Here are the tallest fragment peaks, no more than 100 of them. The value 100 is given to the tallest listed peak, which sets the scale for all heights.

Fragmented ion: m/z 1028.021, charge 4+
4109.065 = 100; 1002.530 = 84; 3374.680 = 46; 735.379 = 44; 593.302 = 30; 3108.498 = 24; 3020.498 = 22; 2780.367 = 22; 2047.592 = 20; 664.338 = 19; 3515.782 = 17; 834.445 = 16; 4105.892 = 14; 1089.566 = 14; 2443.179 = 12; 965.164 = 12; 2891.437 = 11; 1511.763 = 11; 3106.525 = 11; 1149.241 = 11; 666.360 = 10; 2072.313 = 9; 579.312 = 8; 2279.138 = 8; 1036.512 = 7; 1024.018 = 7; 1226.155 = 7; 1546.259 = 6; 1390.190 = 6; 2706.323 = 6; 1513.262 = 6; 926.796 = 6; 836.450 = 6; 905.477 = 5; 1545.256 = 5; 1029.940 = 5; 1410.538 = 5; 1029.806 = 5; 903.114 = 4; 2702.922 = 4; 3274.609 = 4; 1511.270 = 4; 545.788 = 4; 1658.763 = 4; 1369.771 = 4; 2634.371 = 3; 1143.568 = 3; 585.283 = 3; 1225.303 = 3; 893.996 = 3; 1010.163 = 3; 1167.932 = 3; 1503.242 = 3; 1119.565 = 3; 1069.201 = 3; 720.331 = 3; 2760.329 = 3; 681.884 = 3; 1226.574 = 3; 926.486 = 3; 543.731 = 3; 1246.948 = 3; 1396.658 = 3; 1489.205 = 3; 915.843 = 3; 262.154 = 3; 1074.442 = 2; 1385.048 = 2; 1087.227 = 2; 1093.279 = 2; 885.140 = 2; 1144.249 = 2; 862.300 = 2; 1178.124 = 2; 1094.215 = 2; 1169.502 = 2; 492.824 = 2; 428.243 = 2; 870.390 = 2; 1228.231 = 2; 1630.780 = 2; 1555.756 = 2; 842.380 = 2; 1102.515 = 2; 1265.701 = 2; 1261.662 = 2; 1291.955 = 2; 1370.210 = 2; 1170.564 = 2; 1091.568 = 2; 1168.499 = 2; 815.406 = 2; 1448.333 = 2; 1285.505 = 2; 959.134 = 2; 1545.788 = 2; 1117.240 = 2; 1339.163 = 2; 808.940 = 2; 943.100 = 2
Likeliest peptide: LPEEWSQWLGGSSWP(ox)GYVRPLPPAAIESPAVAAPAYSR, 0.25; LPEEWSQWLGGSSW(ox)PGYVRPLPPAAIESPAVAAPAYSR, 0.05
The fragments leave the site open.
Ion assignments, taking the likeliest candidate:
ion	m/z
parent	4109.065
y10	1002.530
b31	3374.680
y7	735.379
y5	593.302
b27	3020.498
y6	664.338
y8	834.445
y11	1089.566
b26	2891.437
y13(2+)	666.360
int(PPAAIE)	579.312
y9	905.477
b28-H2O(2+)	1545.256
y25-H2O	2634.371
b25-H2O	2760.329
b10	1226.574
y2	262.154
b7	870.390
y26(2+)	1370.210

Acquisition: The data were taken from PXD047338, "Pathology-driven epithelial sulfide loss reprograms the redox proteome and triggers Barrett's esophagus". Biological source: Homo sapiens. Sample details: material: esophageal biopsy. Proteins were cut into peptides with trypsin. Instrument of acquisition: timsTOF Pro 2.